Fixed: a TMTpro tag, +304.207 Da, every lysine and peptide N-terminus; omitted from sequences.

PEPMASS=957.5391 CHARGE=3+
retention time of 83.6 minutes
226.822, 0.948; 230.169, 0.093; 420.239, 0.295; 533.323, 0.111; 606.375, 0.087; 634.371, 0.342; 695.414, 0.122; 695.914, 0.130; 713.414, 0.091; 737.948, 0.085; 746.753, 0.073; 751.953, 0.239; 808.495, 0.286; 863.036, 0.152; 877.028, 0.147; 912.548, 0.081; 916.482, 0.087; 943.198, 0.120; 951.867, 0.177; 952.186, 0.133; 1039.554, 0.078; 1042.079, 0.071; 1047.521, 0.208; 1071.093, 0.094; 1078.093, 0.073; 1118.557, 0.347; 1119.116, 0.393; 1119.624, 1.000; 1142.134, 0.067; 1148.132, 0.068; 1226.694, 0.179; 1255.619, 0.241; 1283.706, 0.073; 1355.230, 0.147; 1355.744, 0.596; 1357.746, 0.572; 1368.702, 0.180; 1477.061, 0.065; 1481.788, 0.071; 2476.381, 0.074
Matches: {"DLTPPKEILHAMQAQITAER": "confident"}
PTMs: only the fixed ones
Molecular formula: C114[13C]14H214N30[15N]4O37S
Calculated mass: 2869.5981 Da
Error: -0.9 ppm
Backbone bonds with an ion: 9 of 19
Source protein: Putative membrane protein with protease subunit (Bd2675, Q6MJU3)
Location: 166-185
Organism: Bdellovibrio bacteriovorus
Peak identities:
1119.624 y17^2 13C
1119.116 y17^2
1118.557 y10
634.371 b3
420.239 b1
808.495 b9^2
1255.619 y11
751.953 b8^2
1047.521 y9
1368.702 y12
951.867 prec-17^3
877.028 b10^2
695.914 b7^2 13C
695.414 b7^2
533.323 b2
713.414 b4-18
606.375 a3
916.482 y8
912.548 b11^2
1481.788 y13

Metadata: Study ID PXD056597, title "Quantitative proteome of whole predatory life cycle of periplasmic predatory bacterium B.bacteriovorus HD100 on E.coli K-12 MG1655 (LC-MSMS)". The sample derives from Bdellovibrio bacteriovorus HD100. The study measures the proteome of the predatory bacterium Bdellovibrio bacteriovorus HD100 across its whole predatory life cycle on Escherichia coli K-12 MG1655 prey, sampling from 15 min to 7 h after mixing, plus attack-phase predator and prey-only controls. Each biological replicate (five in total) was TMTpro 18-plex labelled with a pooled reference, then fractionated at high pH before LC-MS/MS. The sample: strain: HD100 and K-12 MG1655; material: cell pellet; genotype: wild type; medium: Ca/HEPES buffer. Proteolytic enzyme: trypsin. The mass spectrometer used for acquisition was Orbitrap Fusion Lumos.